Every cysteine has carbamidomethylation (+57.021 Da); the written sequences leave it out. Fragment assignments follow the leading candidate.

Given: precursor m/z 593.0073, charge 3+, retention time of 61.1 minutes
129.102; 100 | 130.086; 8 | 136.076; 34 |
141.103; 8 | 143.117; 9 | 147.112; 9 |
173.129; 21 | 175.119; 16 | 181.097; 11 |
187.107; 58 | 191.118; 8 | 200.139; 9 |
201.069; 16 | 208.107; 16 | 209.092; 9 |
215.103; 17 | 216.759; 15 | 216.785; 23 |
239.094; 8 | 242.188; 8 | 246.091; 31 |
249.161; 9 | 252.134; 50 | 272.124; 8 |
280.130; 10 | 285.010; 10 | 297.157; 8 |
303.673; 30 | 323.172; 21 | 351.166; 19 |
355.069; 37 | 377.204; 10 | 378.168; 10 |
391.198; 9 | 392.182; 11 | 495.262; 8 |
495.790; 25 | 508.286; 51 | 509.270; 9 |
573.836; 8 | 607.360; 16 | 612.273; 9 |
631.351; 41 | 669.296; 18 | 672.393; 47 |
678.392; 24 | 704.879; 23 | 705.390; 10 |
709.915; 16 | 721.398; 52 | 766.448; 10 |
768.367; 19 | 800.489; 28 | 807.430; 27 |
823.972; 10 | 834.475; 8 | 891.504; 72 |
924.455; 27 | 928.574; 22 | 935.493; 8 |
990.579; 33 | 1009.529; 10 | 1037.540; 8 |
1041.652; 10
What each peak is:
* 147.112 = y1
* 377.204 = y3
* 672.393 = y6
* 800.489 = y7
* 928.574 = y8
* 1041.652 = y9
* 709.915 = y12++
* 766.448 = y13++
* 246.091 = b2
* 129.102 = y1-H2O
* 130.086 = y1-NH3
* 807.430 = b14-NH3++
* 136.076 = Imm-Y
Interpretation: MNLYDVIKKPVVTEK (confidence 0.90)
Modified residues: none | Molecular formula: C81H137N19O23S | Matched intensity: 27% | Bonds covered: 8 of 14 | Protein match: Large ribosomal subunit protein uL23 (rplW, A0AAX1K133) | Residues whose order the peaks leave open: M1-N2, Y4-V6, P10-V12, T13-E14

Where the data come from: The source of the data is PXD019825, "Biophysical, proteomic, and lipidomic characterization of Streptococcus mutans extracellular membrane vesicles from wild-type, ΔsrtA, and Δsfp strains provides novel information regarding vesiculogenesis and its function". Organism of origin: Streptococcus mutans serotype C. Sample conditions: material: cytoplasmic membrane; medium: Terleckyj defined medium; genotype: wild type. enzyme=trypsin. Analysis was carried out on Q Exactive HF.